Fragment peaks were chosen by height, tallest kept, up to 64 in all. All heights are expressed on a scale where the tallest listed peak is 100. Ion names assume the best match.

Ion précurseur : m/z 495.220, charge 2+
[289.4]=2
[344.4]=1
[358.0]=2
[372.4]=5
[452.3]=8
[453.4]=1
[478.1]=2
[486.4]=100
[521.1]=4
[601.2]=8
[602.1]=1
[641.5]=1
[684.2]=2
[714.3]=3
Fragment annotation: y2 = 289.4, y3 = 452.3, y4 = 601.2, y5 = 714.3, y5^2 = 358.0, b3-17 = 372.4, b4-17 = 521.1, precursor-18^2 = 486.4, y3+i = 453.4, y4+i = 602.1
Leading candidate: QFLC[+45.9877]YNR
Chance of being right: 99%
PTMs: methylthio (MMTS) blocking on C4
Chemical formula: C43H64N12O11S2
Share of listed intensity explained: 96%
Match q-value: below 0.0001
From protein: Mitochondrial-processing peptidase subunit beta (BEMITA_LOCUS2702, A0A9P0C9D3)
Position in protein: 413-419

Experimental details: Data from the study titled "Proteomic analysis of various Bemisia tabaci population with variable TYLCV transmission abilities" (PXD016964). Sample: Bemisia tabaci. Recorded for this sample: material: whole adult insects; medium: cotton seedlings. For digestion, trypsin was used. Tandem mass spectra were obtained on LTQ Orbitrap Velos. Expect fragment mass errors of up to 0.5 m/z.